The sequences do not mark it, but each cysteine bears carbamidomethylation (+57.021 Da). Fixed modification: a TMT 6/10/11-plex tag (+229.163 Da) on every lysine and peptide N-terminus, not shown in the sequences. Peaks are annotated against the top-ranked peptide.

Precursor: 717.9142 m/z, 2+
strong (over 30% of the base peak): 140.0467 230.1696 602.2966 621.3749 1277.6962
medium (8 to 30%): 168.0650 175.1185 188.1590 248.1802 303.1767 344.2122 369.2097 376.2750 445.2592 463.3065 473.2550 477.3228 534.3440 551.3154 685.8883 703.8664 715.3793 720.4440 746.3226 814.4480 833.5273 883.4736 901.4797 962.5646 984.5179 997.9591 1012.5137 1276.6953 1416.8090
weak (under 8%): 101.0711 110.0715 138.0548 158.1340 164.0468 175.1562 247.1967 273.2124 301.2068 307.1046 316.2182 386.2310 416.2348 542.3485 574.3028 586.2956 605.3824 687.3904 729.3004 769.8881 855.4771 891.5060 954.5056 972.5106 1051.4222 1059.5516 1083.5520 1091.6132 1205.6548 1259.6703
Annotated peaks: 376.2750 is y1, 463.3065 is y2, 534.3440 is y3, 621.3749 is y4, 720.4440 is y5, 833.5273 is y6, 962.5646 is y7, 1091.6132 is y8, 344.2122 is b1, 473.2550 is b2, 602.2966 is b3, 715.3793 is b4, 814.4480 is b5, 901.4797 is b6, 972.5106 is b7, 1059.5516 is b8, 883.4736 is b6-H2O, 954.5056 is b7-H2O, 316.2182 is a1, 445.2592 is a2, 574.3028 is a3, 687.3904 is a4, 230.1696 is cleaved tag
Candidates, best first:
#1 NEEIVSASK | 99%
Mods: only the fixed ones
Error: +0.5 ppm
Intensity explained: 53%
Bond coverage: 8 of 8
Taxon: Nematostella vectensis
Measured neutral mass: 1433.814 Da

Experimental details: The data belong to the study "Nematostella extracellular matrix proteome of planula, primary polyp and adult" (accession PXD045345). organism=Nematostella vectensis. Experimental condition: material: decellularized mesoglea (extracellular matrix). Protease for the digest: trypsin. The spectra were recorded on Q Exactive.